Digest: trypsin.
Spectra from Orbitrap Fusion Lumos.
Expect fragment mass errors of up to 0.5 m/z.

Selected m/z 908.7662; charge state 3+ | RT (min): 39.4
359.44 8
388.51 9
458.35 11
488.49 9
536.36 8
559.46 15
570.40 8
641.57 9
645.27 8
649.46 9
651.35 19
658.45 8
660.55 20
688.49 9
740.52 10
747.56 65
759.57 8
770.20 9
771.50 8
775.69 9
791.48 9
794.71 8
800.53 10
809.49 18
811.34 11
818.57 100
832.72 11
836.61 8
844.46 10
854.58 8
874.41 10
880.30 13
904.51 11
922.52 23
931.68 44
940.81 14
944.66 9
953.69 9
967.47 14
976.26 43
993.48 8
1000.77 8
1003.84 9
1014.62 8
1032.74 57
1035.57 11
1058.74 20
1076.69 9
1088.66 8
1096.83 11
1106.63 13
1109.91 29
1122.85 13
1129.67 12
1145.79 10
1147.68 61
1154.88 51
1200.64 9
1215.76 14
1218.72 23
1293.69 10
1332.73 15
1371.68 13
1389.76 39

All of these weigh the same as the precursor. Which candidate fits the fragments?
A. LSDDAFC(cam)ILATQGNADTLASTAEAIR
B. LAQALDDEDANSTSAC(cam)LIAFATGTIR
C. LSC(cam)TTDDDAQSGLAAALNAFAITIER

A; LSDDAFC(cam)ILATQGNADTLASTAEAIR.

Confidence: probable, 90%
Identified fragments: y3 = 359.44; y4 = 488.49; y5 = 559.46; y6 = 660.55; y7 = 747.56; y8 = 818.57; y9 = 931.68; y10 = 1032.74; y11 = 1147.68; y12 = 1218.72; y13 = 1332.73; y14 = 1389.76; y15²⁺ = 759.57; b6 = 649.46; b7 = 809.49; b8 = 922.52; b9 = 1035.57; b10 = 1106.63; y8-H2O = 800.53; y11-H2O = 1129.67; y17-H2O²⁺ = 836.61; b7-H2O = 791.48; b8-H2O = 904.51; b10-H2O = 1088.66